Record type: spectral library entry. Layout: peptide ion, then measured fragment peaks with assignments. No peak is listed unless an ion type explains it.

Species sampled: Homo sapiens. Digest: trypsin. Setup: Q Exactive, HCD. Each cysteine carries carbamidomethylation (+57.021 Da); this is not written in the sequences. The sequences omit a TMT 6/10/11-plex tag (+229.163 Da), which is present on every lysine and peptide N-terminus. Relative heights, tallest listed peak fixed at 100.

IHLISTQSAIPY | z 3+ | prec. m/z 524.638
101.071 12 immonium Q
110.072 17 immonium H
136.076 35 immonium Y
230.170 46 whole tag
240.661 8 b2^2
279.134 100 y2
297.203 26 b3^2
315.260 6 a1
343.255 21 b1
353.744 15 b4^2
388.255 18 b5-H2O^2
397.260 15 b5^2
438.777 10 b6-H2O^2
447.784 4 b6^2
452.317 5 a2
480.314 53 b2
502.807 6 b7-H2O^2
546.326 13 b8-H2O^2
565.400 5 a3
593.398 60 b3
706.482 38 b4
775.503 8 b5-H2O
793.513 10 b5
876.557 7 b6-H2O
Assignment confidence: secure, 99%